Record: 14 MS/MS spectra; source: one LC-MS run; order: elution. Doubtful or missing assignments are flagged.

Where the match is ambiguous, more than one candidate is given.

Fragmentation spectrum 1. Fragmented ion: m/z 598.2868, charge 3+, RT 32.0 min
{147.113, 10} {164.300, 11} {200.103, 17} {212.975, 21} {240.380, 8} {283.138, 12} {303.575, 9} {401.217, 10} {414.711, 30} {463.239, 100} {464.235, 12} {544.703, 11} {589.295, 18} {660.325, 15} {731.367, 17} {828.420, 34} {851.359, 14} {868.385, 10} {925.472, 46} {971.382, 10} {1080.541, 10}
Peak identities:
  589.295 y_5
  660.325 y_6 +A
  731.367 y_7 +A
  828.420 y_8 +P
  414.711 y_8(2+)
  925.472 y_9 +P
  463.239 y_9(2+)
  200.103 b_2 +AQ
  868.385 b_9
  851.359 b_9-NH3
  283.138 internal PGQ
Candidate: AQEGPGQAEPPAAAAE[+14.0157]ER 20% / AQEGPGQAEPPAAAAEE[+14.0157]R 20%
The fragments leave the site open.

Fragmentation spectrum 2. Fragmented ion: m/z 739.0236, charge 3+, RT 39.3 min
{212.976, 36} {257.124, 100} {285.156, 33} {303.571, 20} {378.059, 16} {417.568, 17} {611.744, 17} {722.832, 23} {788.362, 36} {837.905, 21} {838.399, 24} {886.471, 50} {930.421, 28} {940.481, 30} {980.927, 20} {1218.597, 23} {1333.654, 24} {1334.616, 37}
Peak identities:
  886.471 y_8
  1218.597 y_11 +GC[+71.0371]T
  788.362 y_14(2+) +NQN[+0.9840]
  837.905 y_15(2+) +V
  930.421 y_17(2+) +NA
  257.124 b_3 +GAQ
  722.832 y_13-NH3(2+)
  285.156 internal VNA
  838.399 y_15(2+) 13C
Candidate: GAQVNAVNQN[+0.9840]GC[+71.0371]TPLHYAASK 70% / GAQVNAVN[+0.9840]QNGC[+71.0371]TPLHYAASK 15% / GAQVNAVNQ[+0.9840]NGC[+71.0371]TPLHYAASK 5%
The fragments leave the site open.

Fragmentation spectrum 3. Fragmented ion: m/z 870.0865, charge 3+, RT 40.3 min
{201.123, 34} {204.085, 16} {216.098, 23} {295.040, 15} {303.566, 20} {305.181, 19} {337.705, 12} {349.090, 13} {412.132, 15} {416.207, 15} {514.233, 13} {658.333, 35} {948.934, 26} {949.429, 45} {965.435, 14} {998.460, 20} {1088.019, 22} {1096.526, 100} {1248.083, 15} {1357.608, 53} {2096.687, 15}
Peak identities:
  1357.608 y_13
  948.934 y_18(2+)
  998.460 y_19(2+) +V
  1096.526 y_21(2+) +PV
  201.123 b_2 +LS
  416.207 b_4 +SQ
  1088.019 y_21-NH3(2+)
  216.098 internal SQ
  949.429 y_18(2+) 13C
Candidate: LSSQPVVVESSHPYTDDTSSSGTVK at M+1 60%

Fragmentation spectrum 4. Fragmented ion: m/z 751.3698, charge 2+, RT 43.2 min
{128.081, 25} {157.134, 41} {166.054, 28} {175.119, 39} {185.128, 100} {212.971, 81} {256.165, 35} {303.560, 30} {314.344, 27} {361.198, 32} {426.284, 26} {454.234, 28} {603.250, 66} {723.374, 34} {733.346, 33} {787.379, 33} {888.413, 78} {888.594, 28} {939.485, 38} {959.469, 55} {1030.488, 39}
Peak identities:
  166.054 y_1 +M[+15.9949]
  603.250 y_5
  787.379 y_7 +AI
  888.413 y_8 +T
  959.469 y_9 +A
  1030.488 y_10 +A
  185.128 b_2 +LA
  256.165 b_3 +A
  723.374 y_7-CH4SO
  454.234 b_5-H2O
  157.134 a_2
Candidate: LAASEAATAITHQAM[+15.9949] 98%
Elemental formula: C62H104N18O23S | Calculated monoisotopic mass: 1500.7242 Da

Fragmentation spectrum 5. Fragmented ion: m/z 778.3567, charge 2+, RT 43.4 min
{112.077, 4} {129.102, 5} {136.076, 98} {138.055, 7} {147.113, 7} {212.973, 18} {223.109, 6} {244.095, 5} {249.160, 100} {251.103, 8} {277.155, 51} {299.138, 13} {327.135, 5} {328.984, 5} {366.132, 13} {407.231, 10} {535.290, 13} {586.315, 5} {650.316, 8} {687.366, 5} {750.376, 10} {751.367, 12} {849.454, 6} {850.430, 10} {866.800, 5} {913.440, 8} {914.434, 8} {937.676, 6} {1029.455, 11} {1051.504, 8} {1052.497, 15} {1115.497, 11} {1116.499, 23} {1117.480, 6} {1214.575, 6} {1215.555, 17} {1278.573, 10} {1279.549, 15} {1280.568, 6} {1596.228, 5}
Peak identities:
  147.113 y_1 +K
  407.231 y_3 +M[+15.9949]I
  535.290 y_4 +Q
  650.316 y_5 +N[+0.9840]
  751.367 y_6 +T
  914.434 y_7 +Y
  1029.455 y_8 +D
  1116.499 y_9 +S
  1279.549 y_10 +Y
  277.155 b_2 +IY
  129.102 y_1-H2O
  586.315 y_5-CH4SO
  687.366 y_6-CH4SO
  850.430 y_7-CH4SO
  1215.555 y_10-CH4SO
  249.160 a_2
  223.109 internal YS-CO
  244.095 internal N[+0.9840]Q
  251.103 internal YS
  299.138 internal YY-CO
  327.135 internal YY
  366.132 internal YSD
  136.076 Y immonium
Candidate: IYYSDYTN[+0.9840]QM[+15.9949]IK 98%
Elemental formula: C70H102N14O24S | Calculated monoisotopic mass: 1554.6912 Da

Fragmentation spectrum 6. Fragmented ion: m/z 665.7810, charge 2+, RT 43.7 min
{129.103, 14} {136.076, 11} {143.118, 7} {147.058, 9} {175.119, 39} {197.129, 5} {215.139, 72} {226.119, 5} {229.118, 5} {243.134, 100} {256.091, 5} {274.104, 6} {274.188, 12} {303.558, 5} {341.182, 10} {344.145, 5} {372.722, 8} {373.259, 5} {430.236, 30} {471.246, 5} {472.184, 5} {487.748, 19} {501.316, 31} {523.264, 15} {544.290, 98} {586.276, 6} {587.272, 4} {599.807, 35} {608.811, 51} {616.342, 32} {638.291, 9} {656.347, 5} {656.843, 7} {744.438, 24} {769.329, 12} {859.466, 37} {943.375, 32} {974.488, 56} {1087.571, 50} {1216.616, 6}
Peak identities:
  175.119 y_1 +R
  523.264 y_5
  638.291 y_6 +D
  769.329 y_7 +M
  943.375 y_8 +C[+71.0371]
  274.104 b_3 +ESG
  256.091 b_3-H2O
Candidate: ESGIC[+71.0371]MDSGGFR at M+1 90%
Elemental formula: C53H84N16O20S2 | Calculated monoisotopic mass: 1328.5489 Da

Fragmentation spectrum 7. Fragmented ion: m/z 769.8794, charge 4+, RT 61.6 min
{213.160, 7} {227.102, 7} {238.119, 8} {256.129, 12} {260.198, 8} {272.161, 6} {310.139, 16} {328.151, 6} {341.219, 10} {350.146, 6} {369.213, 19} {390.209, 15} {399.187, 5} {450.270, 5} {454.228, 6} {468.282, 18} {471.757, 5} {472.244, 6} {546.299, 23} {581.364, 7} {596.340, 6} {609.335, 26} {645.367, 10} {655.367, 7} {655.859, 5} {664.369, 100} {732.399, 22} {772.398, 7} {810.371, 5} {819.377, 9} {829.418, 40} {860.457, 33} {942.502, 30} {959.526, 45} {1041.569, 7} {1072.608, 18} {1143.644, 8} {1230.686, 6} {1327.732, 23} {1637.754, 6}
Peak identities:
  260.198 y_2 +IK
  609.335 y_5 +PHD
  772.398 y_6 +Y
  829.418 y_7 +G
  942.502 y_8 +I
  471.757 y_8(2+)
  1041.569 y_9 +V
  272.161 b_3 +LGT
  472.244 b_5 +AE
  1637.754 b_16
  819.377 b_16(2+)
  454.228 b_5-H2O
  810.371 b_16-H2O(2+)
  310.139 internal PET-H2O
  328.151 internal PET
  341.219 internal AVIG
  350.146 internal DHP
  399.187 internal PETA
Candidate: LGTAEIEDAMADHPSVPETAVIGYPHDIK 50% / LGTAEIEDAM[+15.9949]ADHPAVPETAVIGYPHDIK 35%

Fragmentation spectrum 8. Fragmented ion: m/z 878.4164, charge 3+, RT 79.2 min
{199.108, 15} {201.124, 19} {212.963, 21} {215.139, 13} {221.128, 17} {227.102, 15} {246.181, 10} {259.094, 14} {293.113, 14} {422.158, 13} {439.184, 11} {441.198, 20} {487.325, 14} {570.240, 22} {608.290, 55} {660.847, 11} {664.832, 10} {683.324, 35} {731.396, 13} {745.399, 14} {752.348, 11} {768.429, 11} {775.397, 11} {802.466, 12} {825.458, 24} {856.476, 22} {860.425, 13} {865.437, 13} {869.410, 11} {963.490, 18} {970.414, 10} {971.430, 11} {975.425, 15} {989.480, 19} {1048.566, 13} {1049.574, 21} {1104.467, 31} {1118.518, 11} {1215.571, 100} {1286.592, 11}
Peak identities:
  246.181 y_2 +VK
  487.325 y_5 +GAL
  731.396 y_7 +ED
  860.425 y_8 +E
  989.480 y_9 +E
  1118.518 y_10 +E
  1215.571 y_11 +P
  608.290 y_11(2+)
  664.832 y_12(2+) +L
  201.124 b_2 +SL
  752.348 b_7-H2O
  865.437 b_8-H2O
  1286.592 b_11-H2O
  199.108 internal PE-CO
  227.102 internal PE
  259.094 internal EE
  293.113 internal YE
  422.158 internal YEE
  441.198 internal PIDD
  570.240 internal PIDDE
  683.324 internal PIDDEI
Candidate: SLPIDDEIYEELPEEEEDGALVK at M+1 90%
Elemental formula: C115H178N24O46 | Calculated monoisotopic mass: 2631.2327 Da

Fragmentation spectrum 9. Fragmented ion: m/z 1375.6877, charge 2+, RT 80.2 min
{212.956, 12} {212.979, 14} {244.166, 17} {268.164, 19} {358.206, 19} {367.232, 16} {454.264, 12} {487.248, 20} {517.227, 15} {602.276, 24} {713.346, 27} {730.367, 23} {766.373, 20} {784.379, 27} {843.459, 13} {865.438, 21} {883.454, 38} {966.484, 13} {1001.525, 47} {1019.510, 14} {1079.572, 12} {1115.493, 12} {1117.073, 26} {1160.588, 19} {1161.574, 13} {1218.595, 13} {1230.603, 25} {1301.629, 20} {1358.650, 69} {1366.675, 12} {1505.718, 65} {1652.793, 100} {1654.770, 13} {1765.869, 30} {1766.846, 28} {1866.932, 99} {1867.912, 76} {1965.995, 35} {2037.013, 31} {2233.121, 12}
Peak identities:
  244.166 y_2 +PK
  358.206 y_3 +N
  487.248 y_4 +E
  602.276 y_5 +D
  730.367 y_6 +K
  843.459 y_7 +L
  1001.525 y_9 +SA
  1230.603 y_11 +ND
  1301.629 y_12 +A
  1358.650 y_13 +G
  1505.718 y_14 +F
  1652.793 y_15 +F
  1765.869 y_16 +I
  1866.932 y_17 +T
  1965.995 y_18 +V
  2037.013 y_19 +A
  2233.121 y_21 +PV
  1117.073 y_21(2+)
  1160.588 y_22(2+) +S
  517.227 b_6
  713.346 b_8 +PV
  784.379 b_9 +A
  883.454 b_10 +V
  766.373 b_9-H2O
  865.438 b_10-H2O
  966.484 b_11-H2O
  1079.572 b_12-H2O
  1366.675 p-NH3(2+)
  268.164 internal PVA
  367.232 internal PVAV
Candidate: GSGLDSPVAVTIFFGANDSALKDENPK at M+1 99%
Elemental formula: C121H189N31O42 | Calculated monoisotopic mass: 2748.3606 Da

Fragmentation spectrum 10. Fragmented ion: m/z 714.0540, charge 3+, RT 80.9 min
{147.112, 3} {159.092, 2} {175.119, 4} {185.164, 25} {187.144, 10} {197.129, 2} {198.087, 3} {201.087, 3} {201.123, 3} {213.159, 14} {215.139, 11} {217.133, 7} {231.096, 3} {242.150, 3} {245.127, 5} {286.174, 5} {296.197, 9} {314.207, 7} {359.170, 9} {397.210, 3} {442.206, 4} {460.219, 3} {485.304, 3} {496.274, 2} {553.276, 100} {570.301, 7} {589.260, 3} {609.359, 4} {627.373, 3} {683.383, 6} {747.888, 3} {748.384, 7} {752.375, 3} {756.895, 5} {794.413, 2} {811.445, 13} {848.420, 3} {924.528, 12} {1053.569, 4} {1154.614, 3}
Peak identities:
  147.112 y_1 +K
  201.123 b_2 +LS
  314.207 b_3 +I
  683.383 b_12(2+)
  756.895 b_13(2+) +M[+15.9949]
  296.197 b_3-H2O
  747.888 b_13-H2O(2+)
  748.384 b_13-NH3(2+)
Candidate: LSISYRNGTLFIM[+15.9949]VMHIK at M+1 75%

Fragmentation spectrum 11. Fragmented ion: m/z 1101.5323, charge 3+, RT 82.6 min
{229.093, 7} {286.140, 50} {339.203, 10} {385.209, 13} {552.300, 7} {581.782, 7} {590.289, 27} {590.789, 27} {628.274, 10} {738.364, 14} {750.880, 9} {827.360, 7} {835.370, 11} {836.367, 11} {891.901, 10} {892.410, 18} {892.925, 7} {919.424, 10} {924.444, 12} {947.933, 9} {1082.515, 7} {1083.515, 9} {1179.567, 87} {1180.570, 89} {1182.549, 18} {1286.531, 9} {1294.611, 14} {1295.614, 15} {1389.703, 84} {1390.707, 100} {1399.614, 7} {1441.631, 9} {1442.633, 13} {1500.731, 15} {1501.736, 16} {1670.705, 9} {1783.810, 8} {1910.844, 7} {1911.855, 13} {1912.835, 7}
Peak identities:
  552.300 y_4
  738.364 y_6 +GE
  924.444 y_7 +W
  1082.515 y_9 +GT
  1179.567 y_10 +P
  590.289 y_10(2+)
  1389.703 y_12 +PL
  286.140 b_3 +DVA
  385.209 b_4 +V
  919.424 b_8
  1294.611 b_11 +FDL
  1441.631 b_12 +M[+15.9949]
  835.370 b_14(2+) +NN
  891.901 b_15(2+) +L
  1910.844 b_16 +Q
  581.782 y_10-NH3(2+)
  1500.731 y_13-NH3
  750.880 y_13-NH3(2+)
  1182.549 y_20-NH3(2+)
  229.093 internal NN
  339.203 internal LQP
  628.274 internal PGTWGE
  590.789 y_10(2+) 13C
  892.410 b_15(2+) 13C
  1083.515 y_9 13C
  1180.570 y_10 13C
  1295.614 b_11 13C
  1390.707 y_12 13C
  1442.633 b_12 13C
  1501.736 y_13-NH3 13C
  1911.855 b_16 13C
Candidate: DVAVSFYHFDLM[+15.9949]NNLQPLPGTWGEYLEK at M+3 35% / DVAVSFYHFDLM[+15.9949]N[+0.9840]NLQPLPGTWGEYLEK at M+2 30% / DVAVSFYHFDLM[+15.9949]NN[+0.9840]LQPLPGTWGEYLEK at M+2 20%
The 1 Da shift has two readings: isotope or deamidation.

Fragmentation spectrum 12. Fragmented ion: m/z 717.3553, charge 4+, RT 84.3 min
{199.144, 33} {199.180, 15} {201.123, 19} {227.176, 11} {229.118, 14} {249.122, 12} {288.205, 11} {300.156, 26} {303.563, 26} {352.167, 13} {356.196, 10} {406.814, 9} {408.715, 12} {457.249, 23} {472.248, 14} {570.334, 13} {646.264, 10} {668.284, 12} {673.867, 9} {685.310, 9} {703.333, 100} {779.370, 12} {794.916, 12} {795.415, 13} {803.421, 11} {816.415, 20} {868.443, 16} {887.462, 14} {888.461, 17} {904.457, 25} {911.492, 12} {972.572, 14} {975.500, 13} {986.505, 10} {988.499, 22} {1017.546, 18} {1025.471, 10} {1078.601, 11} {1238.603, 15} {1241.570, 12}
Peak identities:
  703.333 y_5
  352.167 y_5(2+)
  816.415 y_6 +L
  408.715 y_6(2+)
  887.462 y_7 +A
  988.499 y_8 +T
  1238.603 y_10 +SY
  199.144 b_2 +VV
  888.461 y_7 13C
Candidate: VVANSGFDVLC[+71.0371]HALESYTALPYHMR at M+2 85%
Elemental formula: C128H194N34O37S2 | Calculated monoisotopic mass: 2863.3786 Da

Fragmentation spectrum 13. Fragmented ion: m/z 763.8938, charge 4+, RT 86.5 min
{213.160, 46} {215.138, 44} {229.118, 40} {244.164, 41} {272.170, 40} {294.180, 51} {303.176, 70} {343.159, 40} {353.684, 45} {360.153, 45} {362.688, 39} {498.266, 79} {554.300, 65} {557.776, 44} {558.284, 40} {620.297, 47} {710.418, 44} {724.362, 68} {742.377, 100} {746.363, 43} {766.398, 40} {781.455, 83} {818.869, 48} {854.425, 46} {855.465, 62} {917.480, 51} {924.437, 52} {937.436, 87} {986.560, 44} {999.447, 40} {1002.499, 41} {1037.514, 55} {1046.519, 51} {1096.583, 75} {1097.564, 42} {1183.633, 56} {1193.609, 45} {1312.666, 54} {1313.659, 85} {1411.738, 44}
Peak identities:
  294.180 y_2 +FK
  498.266 y_4 +GF
  710.418 y_6 +VI
  781.455 y_7 +A
  1096.583 y_10 +SEV
  1183.633 y_11 +S
  1312.666 y_12 +E
  1411.738 y_13 +V
  554.300 b_6
  742.377 b_8 +ST
  855.465 b_9 +L
  557.776 b_12(2+) +SDG
  854.425 y_16-NH3(2+)
  1046.519 y_21-H2O(2+)
  724.362 b_8-H2O
  362.688 b_8-H2O(2+)
  620.297 b_14-NH3(2+)
  213.160 internal LV
  215.138 internal TL
  229.118 internal VE
  343.159 internal AAAE
  1313.659 y_12 13C
Candidate: RTGPAASTLSDGAAAEALVESSEVAVIGFFK at M+1 90%
Elemental formula: C134H215N35O46 | Calculated monoisotopic mass: 3050.5560 Da

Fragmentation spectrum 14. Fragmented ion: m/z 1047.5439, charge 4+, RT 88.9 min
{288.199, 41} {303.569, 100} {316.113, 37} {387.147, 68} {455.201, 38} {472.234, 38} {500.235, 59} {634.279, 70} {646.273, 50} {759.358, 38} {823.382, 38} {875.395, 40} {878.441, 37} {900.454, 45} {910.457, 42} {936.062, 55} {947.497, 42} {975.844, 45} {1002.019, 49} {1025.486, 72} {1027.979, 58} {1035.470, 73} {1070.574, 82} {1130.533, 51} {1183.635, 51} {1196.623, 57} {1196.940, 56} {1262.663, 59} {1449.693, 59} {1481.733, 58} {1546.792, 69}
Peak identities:
  910.457 y_7
  1025.486 y_8 +D
  1449.693 y_12
  1481.733 y_25(2+)
  316.113 b_3 +DAE
  387.147 b_4 +A
  500.235 b_5 +L
  823.382 y_14-H2O(2+)
  1196.623 b_22-NH3(2+)
  472.234 a_5
Candidate: DAEALVGQVLVKPYVDEVILEQIVDSHLSDLQLMYDK at M+2 40% / DAEALVGQ[+0.9840]VLVKPYVDEVILEQIVDSHLSDLQLMYDK at M+1 15% / DAEALVGQVLVKPYVDEVILEQ[+0.9840]IVDSHLSDLQLMYDK at M+1 5%
The 1 Da shift has two readings: isotope or deamidation.

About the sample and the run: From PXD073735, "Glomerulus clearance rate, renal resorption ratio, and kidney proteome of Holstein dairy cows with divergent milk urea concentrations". The sample originates from Bos taurus. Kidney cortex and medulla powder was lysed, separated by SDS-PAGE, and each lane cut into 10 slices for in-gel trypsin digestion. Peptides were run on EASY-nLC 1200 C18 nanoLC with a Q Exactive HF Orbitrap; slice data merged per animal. Experimental condition: strain: German Holstein; material: kidney cortex and medulla; medium: total mixed ration, 15% crude protein. Proteins were proteolysed with trypsin. The mass spectrometer was Q Exactive HF.